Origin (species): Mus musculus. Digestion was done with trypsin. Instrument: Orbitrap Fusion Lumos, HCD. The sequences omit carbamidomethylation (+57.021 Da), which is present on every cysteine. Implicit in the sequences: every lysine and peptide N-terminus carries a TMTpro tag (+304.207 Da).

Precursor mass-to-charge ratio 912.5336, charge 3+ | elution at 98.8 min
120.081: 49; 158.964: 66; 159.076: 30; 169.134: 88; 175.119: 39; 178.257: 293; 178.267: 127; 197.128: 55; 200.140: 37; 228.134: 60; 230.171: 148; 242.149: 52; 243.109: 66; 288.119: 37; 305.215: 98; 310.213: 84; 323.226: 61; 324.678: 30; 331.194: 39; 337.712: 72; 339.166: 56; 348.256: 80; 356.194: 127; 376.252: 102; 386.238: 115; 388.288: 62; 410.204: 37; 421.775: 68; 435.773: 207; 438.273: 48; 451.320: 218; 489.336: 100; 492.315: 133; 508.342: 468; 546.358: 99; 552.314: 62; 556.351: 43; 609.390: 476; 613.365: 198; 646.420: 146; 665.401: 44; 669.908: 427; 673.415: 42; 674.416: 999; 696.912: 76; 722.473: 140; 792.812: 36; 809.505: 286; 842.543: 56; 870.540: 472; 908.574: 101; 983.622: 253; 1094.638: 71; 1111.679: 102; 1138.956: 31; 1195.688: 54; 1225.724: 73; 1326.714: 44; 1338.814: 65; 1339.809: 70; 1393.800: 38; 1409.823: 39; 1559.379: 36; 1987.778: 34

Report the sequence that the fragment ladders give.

Precursor: m/z 912.5336; charge: 3+; neutral mass: 2734.579 Da.

Reading from the C-terminal end, the y series starts at water plus a proton (19.018):
y1 451.320: +432.302 = K(+304.21)
y2 508.342: +57.022 = G
y3 609.390: +101.048 = T
y4 722.473: +113.083 = L/I
y5 809.505: +87.032 = S
y6 908.574: +99.069 = V
y? 1094.638: +186.064 = a mass that would fit W, or A + D, or E + G
y? 1195.688: +101.050 = T
Beyond the last y ion, up to the whole peptide (MH+): 1539.90 = a stretch that the mass alone does not identify

b-ion ladder, read starting at the N-terminus, from a single proton (1.007):
b1 376.252: +375.245 = A with the terminal +304.21
b2 489.336: +113.084 = L/I
b3 546.358: +57.022 = G
b4 674.416: +128.058 = Q
b6 870.540: +196.124 = a mass that would fit P + V
b7 983.622: +113.082 = L/I
b8 1111.679: +128.057 = Q
b9 1225.724: +114.045 = N
b10 1338.814: +113.090 = L/I

Joining the ladders at b 1338.814 and y 1195.688: 202.09 = a mass that would fit A + M, or T + T

Result: ALGQ[196.124 Da]LQNL[202.09 Da]T[186.064 Da]VSLTGK, incomplete where a mass is shown. Read L as L or I.

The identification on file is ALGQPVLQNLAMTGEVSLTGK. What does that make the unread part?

PV weighs 196.121, for the gap of 196.124.
AM weighs 202.078, for the gap of 202.09.
GE weighs 186.064, for the gap of 186.064.
The whole peptide comes to 2734.555 Da, against 2734.579 measured.

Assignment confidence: highly likely, 90%
Peak labels: b4 = 674.42; y3 = 609.39; b6 = 870.54; y2 = 508.34; y5 = 809.51; b7 = 983.62; y1 = 451.32; a4 = 646.42; y4 = 722.47; LQN internal = 356.19; b1 = 376.25; b8 = 1111.68; y6 = 908.57; b2 = 489.34; b3 = 546.36; cleaved tag = 305.22; PV-CO internal = 169.13; PVL internal = 310.21; a1 = 348.26; b9 = 1225.72; y8 = 1094.64; b10 13C = 1339.81; QN internal = 243.11; b10 = 1338.81; PVLQN internal = 552.31; NL internal = 228.13; a6 = 842.54; PV internal = 197.13; y9 = 1195.69; LQ internal = 242.15; QPVL internal = 438.27; PVLQNL internal = 665.40; TGE internal = 288.12; NL-CO internal = 200.14; TG internal = 159.08